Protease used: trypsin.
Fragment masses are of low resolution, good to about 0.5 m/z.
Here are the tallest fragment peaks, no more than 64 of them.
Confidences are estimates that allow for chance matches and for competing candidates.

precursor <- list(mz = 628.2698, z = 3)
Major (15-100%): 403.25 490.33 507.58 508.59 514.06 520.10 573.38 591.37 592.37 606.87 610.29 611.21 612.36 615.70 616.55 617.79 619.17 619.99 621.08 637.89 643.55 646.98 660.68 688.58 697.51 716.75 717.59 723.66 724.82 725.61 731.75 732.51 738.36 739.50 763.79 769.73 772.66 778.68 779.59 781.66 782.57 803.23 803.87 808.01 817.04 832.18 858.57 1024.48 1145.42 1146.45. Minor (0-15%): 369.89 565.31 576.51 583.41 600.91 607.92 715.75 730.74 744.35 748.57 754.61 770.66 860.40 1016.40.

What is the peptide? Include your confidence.
* YSYKDDDEEFTSVER: almost certain, 99%

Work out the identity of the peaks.
369.89 = y(6)^2+ | 403.25 = y(3) | 490.33 = y(4) | 573.38 = b(9)^2+ | 591.37 = y(5) | 592.37 = y(5) isotope | 637.89 = b(10)-H2O^2+ | 646.98 = b(10)^2+ | 697.51 = b(11)^2+ | 738.36 = y(6) | 739.50 = y(6) isotope | 817.04 = y(13)^2+ | 860.40 = y(14)^2+ | 1016.40 = b(8) | 1145.42 = b(9) | 1146.45 = b(9) isotope